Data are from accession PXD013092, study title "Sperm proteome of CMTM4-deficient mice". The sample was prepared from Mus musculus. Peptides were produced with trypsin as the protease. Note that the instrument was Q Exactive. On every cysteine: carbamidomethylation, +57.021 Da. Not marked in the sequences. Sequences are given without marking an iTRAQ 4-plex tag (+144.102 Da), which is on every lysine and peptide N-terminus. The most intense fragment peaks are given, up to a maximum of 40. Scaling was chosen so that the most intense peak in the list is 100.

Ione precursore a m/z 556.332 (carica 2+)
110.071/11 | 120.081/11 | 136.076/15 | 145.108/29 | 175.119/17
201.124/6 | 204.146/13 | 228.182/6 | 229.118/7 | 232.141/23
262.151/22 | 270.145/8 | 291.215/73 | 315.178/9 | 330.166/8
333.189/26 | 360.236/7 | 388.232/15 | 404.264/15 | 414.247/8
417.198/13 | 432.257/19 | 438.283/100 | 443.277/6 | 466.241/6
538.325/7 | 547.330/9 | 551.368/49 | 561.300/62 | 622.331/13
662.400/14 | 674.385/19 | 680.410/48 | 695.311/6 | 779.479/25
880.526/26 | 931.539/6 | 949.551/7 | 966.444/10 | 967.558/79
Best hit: STVEIFK, probability 99%
Formula: C46[13C]6H86N10[15N]2O14 | Theoretical neutral mass: 1110.6528 Da | Explained intensity: 70% | Cleavages seen: 6 of 6 | Observed mass: 1110.649 Da | Stretches of unproven order: none
Ions assigned: 291.215 is y1; 438.283 is y2; 551.368 is y3; 680.410 is y4; 779.479 is y5; 880.526 is y6; 232.141 is b1; 333.189 is b2; 432.257 is b3; 561.300 is b4; 674.385 is b5; 662.400 is y4-H2O; 315.178 is b2-H2O; 414.247 is b3-H2O; 204.146 is a1; 404.264 is a3; 547.330 is parent-H2O^2; 201.124 is int(TV); 229.118 is int(VE); 330.166 is int(TVE); 120.081 is imm(F); 145.108 is cleaved tag